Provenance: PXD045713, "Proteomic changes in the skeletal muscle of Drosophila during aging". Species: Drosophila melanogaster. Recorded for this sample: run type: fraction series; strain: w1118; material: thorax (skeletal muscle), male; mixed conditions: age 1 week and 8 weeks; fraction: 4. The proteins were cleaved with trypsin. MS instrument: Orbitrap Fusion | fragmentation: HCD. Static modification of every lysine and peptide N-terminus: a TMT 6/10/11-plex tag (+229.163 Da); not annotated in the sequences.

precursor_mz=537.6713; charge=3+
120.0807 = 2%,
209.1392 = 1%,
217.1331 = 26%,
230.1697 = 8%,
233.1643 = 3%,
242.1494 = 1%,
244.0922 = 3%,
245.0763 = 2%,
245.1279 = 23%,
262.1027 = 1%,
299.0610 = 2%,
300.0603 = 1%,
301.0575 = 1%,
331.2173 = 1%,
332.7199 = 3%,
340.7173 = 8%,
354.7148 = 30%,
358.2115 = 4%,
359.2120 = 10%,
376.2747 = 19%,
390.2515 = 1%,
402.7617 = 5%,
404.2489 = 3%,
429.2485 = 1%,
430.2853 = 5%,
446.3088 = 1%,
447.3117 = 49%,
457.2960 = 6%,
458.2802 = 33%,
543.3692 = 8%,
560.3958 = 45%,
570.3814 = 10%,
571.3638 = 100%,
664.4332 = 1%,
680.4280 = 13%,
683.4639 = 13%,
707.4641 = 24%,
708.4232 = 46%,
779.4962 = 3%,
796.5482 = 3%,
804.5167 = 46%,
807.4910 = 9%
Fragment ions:
ion	m/z
y1 +K	376.2747
y2 +A	447.3117
y3 +I	560.3958
y4 +F	707.4641
y5 +P	804.5167
y5^2+	402.7617
b1 +E	359.2120
b2 +V	458.2802
b3 +I	571.3638
b4 +H	708.4232
b4^2+	354.7148
b5 +V	807.4910
b5^2+	404.2489
a1	331.2173
a2	430.2853
a3	543.3692
a4	680.4280
a5	779.4962
int(PF-CO)	217.1331
int(PF)	245.1279
int(PFI)	358.2115
int(PFIA)	429.2485
F immonium	120.0807
whole tag	230.1697
Suggested sequence: EVIHVPFIAK
Certainty: 0.99
Formula: C72[13C]8H129N15[15N]2O17 | Calculated monoisotopic mass: 1609.9961 Da | Intensity explained: 89% | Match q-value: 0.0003 | Source protein: Ankyrin 2, isoform U (Ank2, M9MRX4) | Residues whose order the peaks leave open: none